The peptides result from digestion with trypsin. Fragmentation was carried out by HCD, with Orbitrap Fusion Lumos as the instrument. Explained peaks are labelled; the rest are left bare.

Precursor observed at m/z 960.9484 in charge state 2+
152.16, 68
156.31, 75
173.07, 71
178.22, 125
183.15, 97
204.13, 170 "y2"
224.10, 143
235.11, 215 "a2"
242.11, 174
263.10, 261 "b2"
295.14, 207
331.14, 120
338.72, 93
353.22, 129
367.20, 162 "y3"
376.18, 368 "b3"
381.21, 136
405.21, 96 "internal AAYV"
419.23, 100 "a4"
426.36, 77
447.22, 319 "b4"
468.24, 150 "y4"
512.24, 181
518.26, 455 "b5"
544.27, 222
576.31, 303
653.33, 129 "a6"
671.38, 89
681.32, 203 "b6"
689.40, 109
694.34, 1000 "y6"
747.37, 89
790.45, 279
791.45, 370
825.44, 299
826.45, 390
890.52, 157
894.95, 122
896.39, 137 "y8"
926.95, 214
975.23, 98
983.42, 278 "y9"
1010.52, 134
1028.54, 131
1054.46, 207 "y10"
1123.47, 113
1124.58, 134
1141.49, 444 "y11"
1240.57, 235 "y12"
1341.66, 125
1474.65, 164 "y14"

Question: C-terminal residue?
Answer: The residue is lysine (K).

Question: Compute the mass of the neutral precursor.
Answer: Result 1919.882 Da; calc: (m/z − 1.00728) × 2.

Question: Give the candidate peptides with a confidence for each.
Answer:
  DFLAAYVSASSDPETYGK: very strong, 99%

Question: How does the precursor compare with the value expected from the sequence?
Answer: Theoretical m/z = 960.9467, thus error = +1.7 ppm.

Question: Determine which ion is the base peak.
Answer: m/z 694.34 is labelled y6, which refers to the last 6 residues (PETYGK), charge 1+.